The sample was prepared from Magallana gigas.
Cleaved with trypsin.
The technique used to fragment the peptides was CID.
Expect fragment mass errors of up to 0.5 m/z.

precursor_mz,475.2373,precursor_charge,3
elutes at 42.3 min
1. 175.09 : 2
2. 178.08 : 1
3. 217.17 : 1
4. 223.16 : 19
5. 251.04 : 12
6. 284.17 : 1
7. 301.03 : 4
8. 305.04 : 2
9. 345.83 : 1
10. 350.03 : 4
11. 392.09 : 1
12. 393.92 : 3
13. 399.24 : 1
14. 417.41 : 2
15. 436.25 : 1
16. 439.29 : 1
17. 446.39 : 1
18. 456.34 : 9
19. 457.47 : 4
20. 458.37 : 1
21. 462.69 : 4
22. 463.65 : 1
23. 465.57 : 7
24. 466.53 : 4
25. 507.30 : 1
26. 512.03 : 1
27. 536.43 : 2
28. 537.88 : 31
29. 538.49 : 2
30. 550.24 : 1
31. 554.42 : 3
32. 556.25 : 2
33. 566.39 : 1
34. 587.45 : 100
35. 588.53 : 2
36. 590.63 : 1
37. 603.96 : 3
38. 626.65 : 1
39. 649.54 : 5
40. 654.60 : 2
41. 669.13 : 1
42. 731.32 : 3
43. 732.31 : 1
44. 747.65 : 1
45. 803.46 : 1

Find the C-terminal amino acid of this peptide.
Arginine (R).

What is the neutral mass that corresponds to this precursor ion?
Evaluating 3 × (m/z − 1.00728) gives 1422.690 Da.

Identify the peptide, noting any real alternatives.
SYVYNVAHSLDR
ID confidence: secure
Not ruled out: none found

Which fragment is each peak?
ion	m/z
y8 2+	456.34
y9 2+	537.88
y10 2+	587.45
b2	251.04
b3	350.03
a2	223.16

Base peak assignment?
At m/z 587.45 the ion is y10 2+, which denotes the last 10 residues (VYNVAHSLDR), charge 2+.